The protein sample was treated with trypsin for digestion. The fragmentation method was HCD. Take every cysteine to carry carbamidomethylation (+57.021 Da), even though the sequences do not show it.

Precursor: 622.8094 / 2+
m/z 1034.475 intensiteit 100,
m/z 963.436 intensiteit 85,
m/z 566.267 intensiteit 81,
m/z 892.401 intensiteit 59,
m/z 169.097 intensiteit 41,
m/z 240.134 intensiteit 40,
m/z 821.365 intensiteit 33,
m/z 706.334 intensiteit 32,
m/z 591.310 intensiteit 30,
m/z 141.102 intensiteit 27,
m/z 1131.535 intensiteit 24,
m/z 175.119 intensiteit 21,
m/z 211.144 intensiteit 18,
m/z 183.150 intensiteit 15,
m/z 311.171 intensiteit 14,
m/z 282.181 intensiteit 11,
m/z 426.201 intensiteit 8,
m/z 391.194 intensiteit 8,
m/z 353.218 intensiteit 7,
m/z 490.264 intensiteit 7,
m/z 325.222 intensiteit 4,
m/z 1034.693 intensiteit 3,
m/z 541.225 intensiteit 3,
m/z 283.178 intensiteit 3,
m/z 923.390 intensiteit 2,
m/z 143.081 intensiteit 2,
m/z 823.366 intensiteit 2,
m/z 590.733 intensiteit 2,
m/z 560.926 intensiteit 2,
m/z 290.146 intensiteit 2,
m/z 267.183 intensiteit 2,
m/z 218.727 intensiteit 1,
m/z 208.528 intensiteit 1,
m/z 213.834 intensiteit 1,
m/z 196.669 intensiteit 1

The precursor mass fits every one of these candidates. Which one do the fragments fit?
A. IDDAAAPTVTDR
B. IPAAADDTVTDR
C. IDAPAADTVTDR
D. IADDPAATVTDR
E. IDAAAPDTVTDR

The answer is B, IPAAADDTVTDR.

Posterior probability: 99%
Assigned peaks: 141.102 [int. PA-CO] | 143.081 [int. AA] | 169.097 [int. PA] | 175.119 [y1] | 183.150 [a2] | 211.144 [b2] | 240.134 [int. PAA] | 282.181 [b3] | 290.146 [y2] | 311.171 [int. PAAA] | 325.222 [a4] | 353.218 [b4] | 391.194 [y3] | 426.201 [int. PAAAD] | 490.264 [y4] | 541.225 [int. PAAADD] | 566.267 [y11(2+)] | 591.310 [y5] | 706.334 [y6] | 821.365 [y7] | 892.401 [y8] | 963.436 [y9] | 1034.475 [y10] | 1131.535 [y11]